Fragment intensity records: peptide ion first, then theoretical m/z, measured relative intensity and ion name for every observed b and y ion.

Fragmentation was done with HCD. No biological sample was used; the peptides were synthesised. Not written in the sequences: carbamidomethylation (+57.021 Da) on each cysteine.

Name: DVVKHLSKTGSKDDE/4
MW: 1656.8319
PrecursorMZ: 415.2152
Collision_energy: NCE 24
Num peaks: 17
148.060 8 y_1
215.103 10 b_2
290.166 5 b_5(2+)
376.159 2 y_7(2+)
406.198 11 y_11(3+)
448.897 7 y_12(3+)
454.272 3 b_8(2+)
465.925 2 b_13(3+)
481.919 100 y_13(3+)
483.722 6 y_9(2+)
504.267 20 b_14(3+)
514.942 5 y_14(3+)
540.264 12 y_10(2+)
608.794 15 y_11(2+)
650.263 3 y_6
672.841 1 y_12(2+)
751.310 2 y_7

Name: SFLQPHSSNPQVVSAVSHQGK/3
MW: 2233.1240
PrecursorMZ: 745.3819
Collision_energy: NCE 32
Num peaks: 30
147.113 14 y_1
204.134 6 y_2
235.108 70 b_2
332.193 18 y_3
348.192 36 b_3
363.698 6 y_7(2+)
407.214 12 y_8(2+)
456.749 10 y_9(2+)
469.252 24 y_4
476.250 14 b_4
499.738 6 b_9(2+)
548.265 18 b_10(2+)
556.284 46 y_5
612.294 34 b_11(2+)
618.838 16 y_12(2+)
655.352 28 y_6
661.828 18 b_12(2+)
710.362 10 b_6
711.362 6 b_13(2+)
726.389 36 y_7
797.394 10 b_7
813.421 100 y_8
831.421 8 y_16(2+)
879.948 44 y_17(2+)
912.490 92 y_9
998.469 62 b_9
1011.558 34 y_10
1223.580 18 b_11
1236.670 10 y_12
1322.649 6 b_12

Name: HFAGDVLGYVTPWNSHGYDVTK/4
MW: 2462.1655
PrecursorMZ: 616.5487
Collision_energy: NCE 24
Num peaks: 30
147.113 7 y_1
248.160 4 y_2
285.135 4 b_2
314.148 5 b_6(2+)
347.229 4 y_3
370.690 9 b_7(2+)
399.201 16 b_8(2+)
435.207 9 y_11(3+)
468.890 7 y_12(3+)
480.732 9 b_9(2+)
528.220 17 b_5
556.267 4 y_14(3+)
580.790 6 b_11(2+)
603.781 8 y_10(2+)
627.289 100 b_6
652.307 98 y_11(2+)
682.341 3 y_6
702.831 97 y_12(2+)
703.341 75 y_19(3+)
722.356 4 b_13(2+)
740.373 23 b_7
752.365 47 y_13(2+)
797.394 48 b_8
833.897 28 y_14(2+)
862.407 63 y_15(2+)
906.432 4 y_8
960.457 18 b_9
1020.474 4 y_9
1059.526 2 b_10
1303.607 10 y_11

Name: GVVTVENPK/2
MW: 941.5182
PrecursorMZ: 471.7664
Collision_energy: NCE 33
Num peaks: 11
147.113 14 y_1
157.097 34 b_2
244.166 58 y_2
256.166 9 b_3
293.663 2 y_5(2+)
357.213 4 b_4
358.208 22 y_3
487.251 29 y_4
586.320 52 y_5
687.367 100 y_6
786.436 44 y_7

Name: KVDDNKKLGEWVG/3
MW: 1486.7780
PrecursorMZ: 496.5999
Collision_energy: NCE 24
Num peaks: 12
175.108 12 y_2
343.198 3 b_3
414.732 2 b_7(2+)
458.225 11 b_4
471.274 2 b_8(2+)
515.788 9 y_9(2+)
564.306 8 b_10(2+)
630.815 2 y_11(2+)
657.346 100 b_11(2+)
680.349 5 y_12(2+)
700.362 1 b_6
706.880 6 b_12(2+)

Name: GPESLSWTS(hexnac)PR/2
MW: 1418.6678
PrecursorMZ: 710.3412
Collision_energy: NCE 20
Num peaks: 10
272.172 13 y_2
284.124 8 b_3
484.240 37 b_5
562.283 39 y_3
571.272 13 b_6
663.331 54 y_4
849.410 38 y_5
858.399 12 b_8
936.442 100 y_6
1136.558 14 y_8

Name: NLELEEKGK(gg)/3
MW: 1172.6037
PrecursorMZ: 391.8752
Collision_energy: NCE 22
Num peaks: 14
223.640 5 y_3(2+)
228.134 80 b_2
261.156 15 y_1
288.161 11 y_4(2+)
318.177 19 y_2
352.682 17 y_5(2+)
357.177 43 b_3
409.224 78 y_6(2+)
446.272 19 y_3
473.746 33 y_7(2+)
530.288 100 y_8(2+)
575.315 54 y_4
704.357 82 y_5
817.441 27 y_6

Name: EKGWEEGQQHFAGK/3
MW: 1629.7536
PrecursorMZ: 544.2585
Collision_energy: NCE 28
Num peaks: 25
147.113 13 y_1
204.134 10 y_2
258.145 6 b_2
275.171 11 y_3
280.153 3 y_5(2+)
315.166 3 b_3
422.240 15 y_4
436.722 19 y_8(2+)
501.246 37 b_4
559.299 15 y_5
565.765 23 y_10(2+)
605.268 3 b_10(2+)
630.288 2 b_5
658.805 12 y_11(2+)
678.802 12 b_11(2+)
687.315 100 y_12(2+)
714.321 4 b_12(2+)
742.831 10 b_13(2+)
751.363 3 y_13(2+)
816.352 3 b_7
872.437 10 y_8
944.411 1 b_8
1001.480 7 y_9
1072.469 2 b_9
1130.522 7 y_10

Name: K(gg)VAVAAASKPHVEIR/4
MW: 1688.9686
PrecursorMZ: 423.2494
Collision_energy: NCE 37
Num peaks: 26
175.119 11 y_1
207.129 3 b_3(2+)
288.203 27 y_2
327.190 15 y_5(2+)
342.214 7 b_2
346.201 2 y_9(3+)
369.880 1 y_10(3+)
375.716 29 y_6(2+)
413.251 31 b_3
417.246 11 y_3
439.764 6 y_7(2+)
483.280 7 y_8(2+)
512.319 8 b_4
516.314 16 y_4
518.799 10 y_9(2+)
519.309 6 b_10(2+)
554.317 11 y_10(2+)
583.356 4 b_5
589.836 8 y_11(2+)
653.373 14 y_5
750.426 100 y_6
878.521 4 y_7
965.553 6 y_8
1036.590 3 y_9
1037.610 2 b_10
1107.627 1 y_10

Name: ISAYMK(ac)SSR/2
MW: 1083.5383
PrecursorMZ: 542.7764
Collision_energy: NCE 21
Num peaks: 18
175.119 4 y_1
201.123 49 b_2
262.151 6 y_2
272.160 15 b_3
325.668 4 y_5(2+)
349.183 22 y_3
407.200 9 y_6(2+)
435.224 14 b_4
442.718 43 y_7(2+)
486.234 18 y_8(2+)
519.289 36 y_4
566.264 6 b_5
650.329 60 y_5
736.370 8 b_6
813.392 62 y_6
823.402 2 b_7
884.429 100 y_7
971.461 71 y_8

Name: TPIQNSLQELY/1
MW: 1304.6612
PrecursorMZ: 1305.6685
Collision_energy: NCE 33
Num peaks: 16
182.081 7 y_1
199.108 34 b_2
295.165 7 y_2
312.192 49 b_3
424.208 2 y_3
440.250 100 b_4
552.266 7 y_4
554.293 79 b_5
641.325 95 b_6
754.409 40 b_7
866.425 4 y_7
882.468 35 b_8
994.484 25 y_8
1011.511 40 b_9
1107.568 7 y_9
1124.595 8 b_10

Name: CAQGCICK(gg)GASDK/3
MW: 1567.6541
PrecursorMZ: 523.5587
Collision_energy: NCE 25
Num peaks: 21
147.113 12 y_1
232.075 68 b_2
262.140 10 y_2
349.172 21 y_3
360.134 23 b_3
360.188 11 y_6(2+)
417.155 6 b_4
420.209 9 y_4
440.203 50 y_7(2+)
477.230 88 y_5
496.745 14 y_8(2+)
576.760 17 y_9(2+)
577.186 25 b_5
605.271 100 y_10(2+)
669.300 94 y_11(2+)
690.270 26 b_6
704.819 38 y_12(2+)
719.368 61 y_6
879.399 65 y_7
992.483 10 y_8
1209.535 8 y_10

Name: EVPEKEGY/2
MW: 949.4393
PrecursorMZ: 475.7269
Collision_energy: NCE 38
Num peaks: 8
182.081 25 y_1
229.118 12 b_2
239.103 9 y_2
361.671 100 y_6(2+)
368.145 5 y_3
496.240 58 y_4
625.283 52 y_5
722.336 44 y_6